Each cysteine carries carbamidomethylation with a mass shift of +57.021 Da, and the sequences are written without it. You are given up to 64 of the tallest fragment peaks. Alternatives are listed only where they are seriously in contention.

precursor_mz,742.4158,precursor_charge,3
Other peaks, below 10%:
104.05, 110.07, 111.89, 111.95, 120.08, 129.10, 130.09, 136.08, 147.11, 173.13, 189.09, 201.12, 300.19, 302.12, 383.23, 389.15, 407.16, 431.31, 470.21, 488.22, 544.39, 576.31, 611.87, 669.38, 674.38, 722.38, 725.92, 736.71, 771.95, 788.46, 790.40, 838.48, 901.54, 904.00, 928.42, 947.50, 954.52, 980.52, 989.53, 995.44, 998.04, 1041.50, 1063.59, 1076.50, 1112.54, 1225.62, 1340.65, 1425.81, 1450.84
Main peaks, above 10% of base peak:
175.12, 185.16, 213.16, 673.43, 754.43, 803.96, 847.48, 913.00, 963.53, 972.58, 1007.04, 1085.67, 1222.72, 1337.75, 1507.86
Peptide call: VISTMSVGIDHLALDEIKKR [99%]
Modifications: none
Elemental formula: C97H169N27O30S
Calculated monoisotopic mass: 2224.2249 Da
Matched intensity: 84%
Bond coverage: 18 of 19
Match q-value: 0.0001
Precursor neutral mass: 2224.226 Da
Stretches of unproven order: none
What each peak is: 175.12 [y1], 431.31 [y3], 544.39 [y4], 673.43 [y5], 788.46 [y6], 901.54 [y7], 972.58 [y8], 1085.67 [y9], 1222.72 [y10], 611.87 [y10^2+], 1337.75 [y11], 669.38 [y11^2+], 1450.84 [y12], 725.92 [y12^2+], 1507.86 [y13], 754.43 [y13^2+], 803.96 [y14^2+], 847.48 [y15^2+], 913.00 [y16^2+], 963.53 [y17^2+], 1007.04 [y18^2+], 1063.59 [y19^2+], 213.16 [b2], 300.19 [b3], 838.48 [y15-H2O^2+], 904.00 [y16-H2O^2+], 954.52 [y17-H2O^2+], 998.04 [y18-H2O^2+], 383.23 [b4-H2O], 185.16 [a2], 173.13 [internal-IS-CO], 189.09 [internal-ST], 201.12 [internal-IS], 407.16 [internal-STMS], 104.05 [immonium M], 110.07 [immonium H]

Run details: The biological source of the sample is Homo sapiens. Recorded for this sample: material: right atrium biopsy; clinical group: mitral valve regurgitation; fraction: 5. The digestion used trypsin. Instrument and fragmentation method: Q Exactive, HCD.